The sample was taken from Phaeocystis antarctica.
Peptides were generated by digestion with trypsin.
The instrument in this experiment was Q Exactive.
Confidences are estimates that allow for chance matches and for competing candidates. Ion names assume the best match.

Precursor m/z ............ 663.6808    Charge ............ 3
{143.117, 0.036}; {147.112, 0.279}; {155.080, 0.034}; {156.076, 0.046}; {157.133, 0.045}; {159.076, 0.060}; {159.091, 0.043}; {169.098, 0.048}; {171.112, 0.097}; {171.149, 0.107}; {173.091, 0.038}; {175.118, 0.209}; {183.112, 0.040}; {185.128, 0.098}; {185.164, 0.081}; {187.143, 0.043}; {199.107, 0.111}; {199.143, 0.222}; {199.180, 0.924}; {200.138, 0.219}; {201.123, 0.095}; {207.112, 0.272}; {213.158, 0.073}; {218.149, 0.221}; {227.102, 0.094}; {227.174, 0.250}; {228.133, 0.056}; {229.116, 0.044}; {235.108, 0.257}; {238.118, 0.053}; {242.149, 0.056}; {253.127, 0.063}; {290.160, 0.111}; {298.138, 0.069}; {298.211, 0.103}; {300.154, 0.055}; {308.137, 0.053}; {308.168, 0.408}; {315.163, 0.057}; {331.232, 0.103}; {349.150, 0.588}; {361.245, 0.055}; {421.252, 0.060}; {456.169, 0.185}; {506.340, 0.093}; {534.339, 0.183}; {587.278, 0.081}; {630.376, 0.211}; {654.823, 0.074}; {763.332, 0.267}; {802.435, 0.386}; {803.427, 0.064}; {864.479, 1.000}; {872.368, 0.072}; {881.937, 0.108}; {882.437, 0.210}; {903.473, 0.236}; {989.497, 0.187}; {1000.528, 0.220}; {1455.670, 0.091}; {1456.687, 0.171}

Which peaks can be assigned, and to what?
y1 at 147.112, y2 at 218.149, y3 at 331.232, y6 at 630.376, y8 at 802.435, y9 at 903.473, y10 at 1000.528, y14 at 1455.670, y17++ at 881.937, b2 at 227.174, b3 at 298.211, b5 at 534.339, b9 at 989.497, y2-H2O at 200.138, y2-NH3 at 201.123, a2 at 199.180, a5 at 506.340, int. GLE at 300.154, int. AVH at 308.168, int. IAVH at 421.252, int. PEND at 456.169, y17++ M+1 at 882.437

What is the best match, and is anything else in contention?
1. LIAVHPENDPTGDGLEIAK [very high]